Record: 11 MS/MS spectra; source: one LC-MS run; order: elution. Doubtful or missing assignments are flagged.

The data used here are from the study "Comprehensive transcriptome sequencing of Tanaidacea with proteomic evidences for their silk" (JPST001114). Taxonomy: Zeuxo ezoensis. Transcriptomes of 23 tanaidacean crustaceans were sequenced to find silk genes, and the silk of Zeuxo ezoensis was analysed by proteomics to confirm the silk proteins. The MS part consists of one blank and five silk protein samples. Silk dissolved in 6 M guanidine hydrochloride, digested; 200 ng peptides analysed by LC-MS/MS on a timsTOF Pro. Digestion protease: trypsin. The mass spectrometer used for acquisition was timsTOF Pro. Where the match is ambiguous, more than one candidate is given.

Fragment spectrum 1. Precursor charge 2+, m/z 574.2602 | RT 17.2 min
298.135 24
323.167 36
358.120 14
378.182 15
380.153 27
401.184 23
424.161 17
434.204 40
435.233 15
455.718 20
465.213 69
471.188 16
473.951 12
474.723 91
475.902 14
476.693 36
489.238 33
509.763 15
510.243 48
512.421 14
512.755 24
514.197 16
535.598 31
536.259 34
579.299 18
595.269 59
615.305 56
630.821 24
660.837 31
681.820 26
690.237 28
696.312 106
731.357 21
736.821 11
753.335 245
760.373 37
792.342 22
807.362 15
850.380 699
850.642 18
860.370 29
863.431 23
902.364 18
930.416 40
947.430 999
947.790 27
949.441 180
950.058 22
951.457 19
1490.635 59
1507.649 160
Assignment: EAPPGTC[Carbamidomethyl]PYR [99%]
Error: -6.0 ppm
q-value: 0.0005
Order taken from the database: E1-A2, P8-R10
Marked peaks:
- y8+, 947.430
- y7+, 850.380
- y6+, 753.335
- y5+, 696.312
- y8-H2O++, 465.213
- y4+, 595.269
- b5-H2O+, 434.204
- y8-NH3+, 930.416
- APPG internal, 323.167
- b3+, 298.135
- b8-H2O+, 792.342
- y3+, 435.233

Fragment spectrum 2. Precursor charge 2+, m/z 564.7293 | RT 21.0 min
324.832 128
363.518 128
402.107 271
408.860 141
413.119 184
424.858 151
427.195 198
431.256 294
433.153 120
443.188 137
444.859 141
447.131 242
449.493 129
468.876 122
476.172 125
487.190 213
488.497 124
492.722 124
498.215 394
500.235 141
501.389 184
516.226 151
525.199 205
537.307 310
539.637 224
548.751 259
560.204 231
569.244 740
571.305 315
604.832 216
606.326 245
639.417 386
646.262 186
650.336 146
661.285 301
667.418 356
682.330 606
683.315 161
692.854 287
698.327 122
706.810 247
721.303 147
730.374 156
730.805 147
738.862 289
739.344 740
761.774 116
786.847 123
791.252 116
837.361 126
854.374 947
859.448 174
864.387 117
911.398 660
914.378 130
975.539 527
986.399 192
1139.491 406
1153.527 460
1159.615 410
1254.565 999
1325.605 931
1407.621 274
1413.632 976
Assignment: none found

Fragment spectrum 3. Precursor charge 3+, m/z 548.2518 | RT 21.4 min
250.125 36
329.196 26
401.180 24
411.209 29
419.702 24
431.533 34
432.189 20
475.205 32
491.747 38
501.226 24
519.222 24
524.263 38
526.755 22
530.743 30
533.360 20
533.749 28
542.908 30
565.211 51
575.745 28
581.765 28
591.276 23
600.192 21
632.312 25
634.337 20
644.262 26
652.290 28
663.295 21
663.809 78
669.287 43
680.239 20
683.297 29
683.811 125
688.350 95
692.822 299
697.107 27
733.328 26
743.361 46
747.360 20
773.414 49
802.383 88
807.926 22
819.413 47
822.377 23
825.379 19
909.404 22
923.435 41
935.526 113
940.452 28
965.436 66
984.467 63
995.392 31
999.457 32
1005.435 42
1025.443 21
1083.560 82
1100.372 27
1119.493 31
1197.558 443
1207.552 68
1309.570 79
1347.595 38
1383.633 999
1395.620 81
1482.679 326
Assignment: C[Carbamidomethyl]VGENTYNGYRPGR [99%]
Error: +1.1 ppm
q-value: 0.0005
Order taken from the database: N5-T6, N8-G9, Y10-R11, P12-R14
Marked peaks:
- y12+, 1383.633
- y10+, 1197.558
- y13+, 1482.679
- y12-NH3++, 683.811
- y6-NH3+, 688.350
- y7-NH3+, 802.383
- y11-NH3+, 1309.570
- y11++, 663.809
- y8-NH3+, 965.436
- y7+, 819.413
- y8++, 491.747
- b9+, 995.392
- y9-NH3++, 533.749
- y13-NH3++, 733.328
- y3+, 329.196

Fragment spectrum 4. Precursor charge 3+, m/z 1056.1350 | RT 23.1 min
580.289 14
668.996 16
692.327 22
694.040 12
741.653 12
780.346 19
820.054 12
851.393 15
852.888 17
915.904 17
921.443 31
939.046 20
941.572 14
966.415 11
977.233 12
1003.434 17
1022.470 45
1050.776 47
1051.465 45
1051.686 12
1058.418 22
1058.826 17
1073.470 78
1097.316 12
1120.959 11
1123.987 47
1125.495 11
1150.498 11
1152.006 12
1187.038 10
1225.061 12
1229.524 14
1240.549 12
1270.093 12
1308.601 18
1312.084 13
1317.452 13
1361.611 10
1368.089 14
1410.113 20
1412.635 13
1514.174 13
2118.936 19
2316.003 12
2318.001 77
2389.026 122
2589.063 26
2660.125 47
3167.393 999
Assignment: AASTSGASSSSRSNSKAYSASQATAASNAASSSR [60%]
Marked peaks:
- y11+, 1022.470
- y10+, 921.443
- y7+, 692.327
- y14+, 1308.601

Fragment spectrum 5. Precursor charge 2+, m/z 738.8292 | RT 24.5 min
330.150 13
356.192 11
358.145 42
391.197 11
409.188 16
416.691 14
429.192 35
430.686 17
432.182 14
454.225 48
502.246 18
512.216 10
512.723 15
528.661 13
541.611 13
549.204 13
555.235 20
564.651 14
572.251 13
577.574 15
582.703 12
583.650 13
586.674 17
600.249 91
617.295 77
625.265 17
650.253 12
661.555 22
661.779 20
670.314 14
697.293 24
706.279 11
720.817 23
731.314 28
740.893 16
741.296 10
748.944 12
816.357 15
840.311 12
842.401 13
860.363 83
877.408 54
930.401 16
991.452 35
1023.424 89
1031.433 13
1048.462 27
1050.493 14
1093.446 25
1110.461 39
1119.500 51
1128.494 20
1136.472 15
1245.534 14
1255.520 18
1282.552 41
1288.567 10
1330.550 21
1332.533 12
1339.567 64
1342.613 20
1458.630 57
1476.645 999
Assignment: HGYAGNPYYSYGK [99%]
Error: -2.1 ppm
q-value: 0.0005
Order taken from the database: Y11-G12
Marked peaks:
- p+, 1476.645
- b6+, 600.249
- b9+, 1023.424
- b8+, 860.363
- y5+, 617.295
- y12+, 1339.567
- y7+, 877.408
- y10+, 1119.500
- y4+, 454.225
- b3+, 358.145
- y11+, 1282.552
- b10+, 1110.461
- y8+, 991.452
- b4+, 429.192
- y9+, 1048.462
- b10-NH3+, 1093.446
- b7+, 697.293
- b12+, 1330.550
- y12-NH3++, 661.779
- b11-H2O+, 1255.520
- b8++, 430.686
- GNPY internal, 432.182
- y12++, 670.314
- a6+, 572.251
- a3+, 330.150
- y9-NH3+, 1031.433
- b9++, 512.216

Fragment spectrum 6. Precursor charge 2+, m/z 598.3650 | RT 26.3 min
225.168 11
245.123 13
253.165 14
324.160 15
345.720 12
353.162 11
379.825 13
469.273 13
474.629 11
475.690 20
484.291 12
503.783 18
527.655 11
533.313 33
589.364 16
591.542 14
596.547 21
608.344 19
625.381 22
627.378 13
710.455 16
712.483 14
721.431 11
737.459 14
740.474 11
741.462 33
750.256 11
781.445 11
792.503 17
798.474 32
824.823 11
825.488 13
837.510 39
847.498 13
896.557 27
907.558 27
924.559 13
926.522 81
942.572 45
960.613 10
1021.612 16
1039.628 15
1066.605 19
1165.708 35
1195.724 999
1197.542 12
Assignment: IRQGGLLVSPR [90%]
Error: -3.5 ppm
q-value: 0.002
Order taken from the database: I1-Q3, G5-L6, L7-S9
Marked peaks:
- p+, 1195.724
- y7+, 741.462
- y10-NH3++, 533.313
- y8+, 798.474
- b6+, 625.381
- b6-NH3+, 608.344
- p-H2O++, 589.364
- b10+, 1021.612
- b2-NH3+, 253.165
- b9+, 924.559
- y8-NH3+, 781.445
- b7-NH3+, 721.431

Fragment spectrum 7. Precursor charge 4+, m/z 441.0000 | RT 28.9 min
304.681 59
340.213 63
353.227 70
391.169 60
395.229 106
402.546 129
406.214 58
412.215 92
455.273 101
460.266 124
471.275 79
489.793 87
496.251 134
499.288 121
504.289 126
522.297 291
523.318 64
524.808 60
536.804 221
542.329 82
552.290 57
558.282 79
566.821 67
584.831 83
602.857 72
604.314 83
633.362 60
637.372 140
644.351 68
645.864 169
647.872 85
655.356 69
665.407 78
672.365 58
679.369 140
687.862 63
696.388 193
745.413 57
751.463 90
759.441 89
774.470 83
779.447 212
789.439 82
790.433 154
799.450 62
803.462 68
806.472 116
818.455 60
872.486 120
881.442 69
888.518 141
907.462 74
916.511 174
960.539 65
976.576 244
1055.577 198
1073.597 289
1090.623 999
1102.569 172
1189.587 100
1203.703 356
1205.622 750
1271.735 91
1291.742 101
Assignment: LQQTSINGLQRPLHR [90%]
Error: -5.5 ppm
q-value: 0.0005
Order taken from the database: L1-Q3, G8-L9, Q10-R15
Marked peaks:
- y9+, 1090.623
- y10+, 1203.703
- y9-NH3+, 1073.597
- y8+, 976.576
- y12++, 696.388
- y11++, 645.864
- y11-NH3++, 637.372
- y6+, 806.472
- y6-NH3++, 395.229
- GLQR internal, 455.273
- y6-NH3+, 789.439
- b5+, 558.282

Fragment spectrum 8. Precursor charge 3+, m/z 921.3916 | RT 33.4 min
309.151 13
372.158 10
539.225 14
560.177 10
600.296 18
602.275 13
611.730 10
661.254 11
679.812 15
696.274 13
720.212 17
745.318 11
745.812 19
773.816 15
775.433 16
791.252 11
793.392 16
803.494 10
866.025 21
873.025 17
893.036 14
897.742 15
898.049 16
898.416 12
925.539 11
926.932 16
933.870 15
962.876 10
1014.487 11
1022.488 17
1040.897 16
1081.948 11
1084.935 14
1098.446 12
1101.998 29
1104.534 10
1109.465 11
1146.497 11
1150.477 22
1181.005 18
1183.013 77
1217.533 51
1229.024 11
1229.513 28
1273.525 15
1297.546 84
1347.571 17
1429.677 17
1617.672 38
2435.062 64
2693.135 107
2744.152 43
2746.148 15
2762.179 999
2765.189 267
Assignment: APC[Carbamidomethyl]AC[Carbamidomethyl]C[Carbamidomethyl]PSC[Carbamidomethyl]RLGVGASC[Carbamidomethyl]GIQHGVC[Carbamidomethyl]K [90%]
Error: -9.7 ppm
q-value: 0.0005
Order taken from the database: A1-P2, A4-C5, P7-L11, G12-V13, S16-Q20, G22-K25
Marked peaks:
- p+, 2762.179
- y23++, 1297.546
- y22++, 1217.533
- b15+, 1617.672
- y20++, 1101.998
- b21++, 1150.477
- y5+, 600.296
- y14+, 1429.677
- b6+, 720.212
- b14++, 773.816
- b13++, 745.318
- b20++, 1081.948

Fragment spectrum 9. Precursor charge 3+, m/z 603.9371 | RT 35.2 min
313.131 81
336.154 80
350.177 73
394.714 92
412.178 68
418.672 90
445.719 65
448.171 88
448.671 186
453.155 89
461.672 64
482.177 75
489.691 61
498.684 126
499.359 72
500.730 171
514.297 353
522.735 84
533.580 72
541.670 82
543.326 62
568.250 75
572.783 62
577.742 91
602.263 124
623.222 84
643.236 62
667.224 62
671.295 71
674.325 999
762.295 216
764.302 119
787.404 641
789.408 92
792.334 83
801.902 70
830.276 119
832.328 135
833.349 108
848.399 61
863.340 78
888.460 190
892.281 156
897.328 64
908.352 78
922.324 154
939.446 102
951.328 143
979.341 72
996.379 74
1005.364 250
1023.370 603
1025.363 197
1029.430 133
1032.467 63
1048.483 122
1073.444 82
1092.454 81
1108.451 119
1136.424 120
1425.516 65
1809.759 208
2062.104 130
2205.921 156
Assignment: LDRC[Carbamidomethyl]GC[Carbamidomethyl]C[Carbamidomethyl]TIC[Carbamidomethyl]LEPR [90%]
Error: +5.8 ppm
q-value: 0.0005
Order taken from the database: L1-G5, L11-R14
Marked peaks:
- y5+, 674.325
- y6+, 787.404
- b8+, 1023.370
- y4+, 514.297
- b8-H2O+, 1005.364
- b6+, 762.295
- p+, 1809.759
- y7+, 888.460
- b7+, 922.324
- b5+, 602.263
- y8+, 1048.483
- b7-NH3++, 453.155
- b7++, 461.672

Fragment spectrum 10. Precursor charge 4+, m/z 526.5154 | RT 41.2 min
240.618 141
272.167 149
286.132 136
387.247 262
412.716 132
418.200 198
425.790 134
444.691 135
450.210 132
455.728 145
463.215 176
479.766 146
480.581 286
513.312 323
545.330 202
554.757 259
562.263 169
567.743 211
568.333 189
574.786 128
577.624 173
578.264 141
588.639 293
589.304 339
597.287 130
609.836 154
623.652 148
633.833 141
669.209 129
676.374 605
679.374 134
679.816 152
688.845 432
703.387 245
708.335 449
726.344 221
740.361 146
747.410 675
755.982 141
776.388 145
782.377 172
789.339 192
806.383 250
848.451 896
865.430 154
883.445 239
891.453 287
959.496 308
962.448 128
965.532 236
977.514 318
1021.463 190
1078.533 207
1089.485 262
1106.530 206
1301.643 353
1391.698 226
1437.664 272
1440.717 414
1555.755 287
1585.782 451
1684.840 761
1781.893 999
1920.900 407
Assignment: FSSPVFHSTHQTAYLQPR [99%]
Error: -0.4 ppm
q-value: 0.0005
Order taken from the database: F1-S2, F6-H7, S8-Q11, L15-Q16, P17-R18
Marked peaks:
- y15+, 1781.893
- y7+, 848.451
- y14+, 1684.840
- y6+, 747.410
- y5+, 676.374
- y13+, 1585.782
- y11+, 1301.643
- y4+, 513.312
- y8-NH3+, 959.496
- y15++, 891.453
- y2+, 272.167
- y16+++, 623.652

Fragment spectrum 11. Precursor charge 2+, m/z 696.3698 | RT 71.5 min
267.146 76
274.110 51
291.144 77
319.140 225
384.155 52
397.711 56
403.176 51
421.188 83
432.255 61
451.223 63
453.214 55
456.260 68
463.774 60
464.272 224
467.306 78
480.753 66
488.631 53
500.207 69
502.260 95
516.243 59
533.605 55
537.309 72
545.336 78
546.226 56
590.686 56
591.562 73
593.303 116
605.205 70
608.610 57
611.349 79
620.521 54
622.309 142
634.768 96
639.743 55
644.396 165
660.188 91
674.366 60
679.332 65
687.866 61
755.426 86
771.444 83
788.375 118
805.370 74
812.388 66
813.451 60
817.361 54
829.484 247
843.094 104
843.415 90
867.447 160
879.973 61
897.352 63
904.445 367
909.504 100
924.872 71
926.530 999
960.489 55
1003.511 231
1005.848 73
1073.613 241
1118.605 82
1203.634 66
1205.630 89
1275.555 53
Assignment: GNFFPGQVISIGR [90%]
Error: -7.7 ppm
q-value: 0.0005
Order taken from the database: G1-F3, G6-V8, S10-R13
Marked peaks:
- y9+, 926.530
- y8+, 829.484
- y10+, 1073.613
- b3+, 319.140
- y9-NH3+, 909.504
- y7-NH3+, 755.426
- y5+, 545.336
- a3+, 291.144
- y10++, 537.309
- y11-NH3+, 1203.634
- p-NH3++, 687.866
- y4+, 432.255
- y9++, 463.774
- b5-NH3+, 546.226
- b9+, 960.489